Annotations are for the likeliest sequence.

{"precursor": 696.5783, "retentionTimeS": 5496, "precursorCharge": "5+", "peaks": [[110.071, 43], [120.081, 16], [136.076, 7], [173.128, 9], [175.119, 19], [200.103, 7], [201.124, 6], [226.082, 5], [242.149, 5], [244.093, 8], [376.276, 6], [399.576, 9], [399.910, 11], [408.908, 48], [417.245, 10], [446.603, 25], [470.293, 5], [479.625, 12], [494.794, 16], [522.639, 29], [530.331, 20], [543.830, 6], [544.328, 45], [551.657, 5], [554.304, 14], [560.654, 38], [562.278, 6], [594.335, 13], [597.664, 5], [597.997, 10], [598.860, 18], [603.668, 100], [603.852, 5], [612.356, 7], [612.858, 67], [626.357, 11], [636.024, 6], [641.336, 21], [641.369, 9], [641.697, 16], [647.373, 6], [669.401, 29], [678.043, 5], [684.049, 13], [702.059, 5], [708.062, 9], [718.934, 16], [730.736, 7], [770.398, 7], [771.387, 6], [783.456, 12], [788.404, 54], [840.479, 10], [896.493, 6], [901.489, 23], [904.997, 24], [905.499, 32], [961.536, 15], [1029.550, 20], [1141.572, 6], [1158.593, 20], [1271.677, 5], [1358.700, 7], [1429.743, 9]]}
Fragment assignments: 110.071 is immonium H; 120.081 is immonium F; 173.128 is int SI-CO; 175.119 is y1+; 200.103 is int QA; 201.124 is int SI; 226.082 is int EN-H2O; 242.149 is int IQ; 244.093 is int EN; 408.908 is b7+++; 417.245 is y3+; 446.603 is b8+++; 479.625 is b9+++; 494.794 is b5++; 522.639 is b10+++; 544.328 is b6++; 554.304 is y4+; 560.654 is b11+++; 603.668 is b12+++; 603.852 is b7-H2O++; 612.858 is b7++; 641.336 is y5+; 641.369 is b13+++; 669.401 is b8++; 684.049 is b14+++; 718.934 is b9++; 770.398 is y6-H2O+; 783.456 is b10++; 788.404 is y6+; 840.479 is b11++; 896.493 is b12-NH3++; 901.489 is y7+; 904.997 is b12++; 905.499 is b12++ isotope; 961.536 is b13++; 1029.550 is y8+; 1141.572 is y9-NH3+; 1158.593 is y9+; 1271.677 is y10+; 1358.700 is y11+; 1429.743 is y12+
Possible sequences:
1) [TMT6plex]-ADK[TMT6plex]QSVHLVENEIQASIEQIFSHLER: firm
Chemical formula: C147[13C]8H250N40[15N]2O48
Monoisotopic mass: 3477.8622 Da
Error: -2.0 ppm
Share of listed intensity explained: 81%
From protein: Golgi SNAP receptor complex member 2 (Gosr2, O35166)
Location: 25-50
Species: Mus musculus

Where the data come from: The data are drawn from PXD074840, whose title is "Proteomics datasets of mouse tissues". Organism of origin: Mus musculus. Tissue-resolved proteome and N-glycoproteome atlas of adult male and female C57BL/6N mice across many tissues. Each tissue was analysed as a TMT 11-plex set of five males and five females plus a pooled reference. Sample details: strain: C57BL/6N; sex: male and female mixed in TMT set. Enzyme: trypsin. Fragment spectra were generated by HCD and measured on Orbitrap Exploris 240.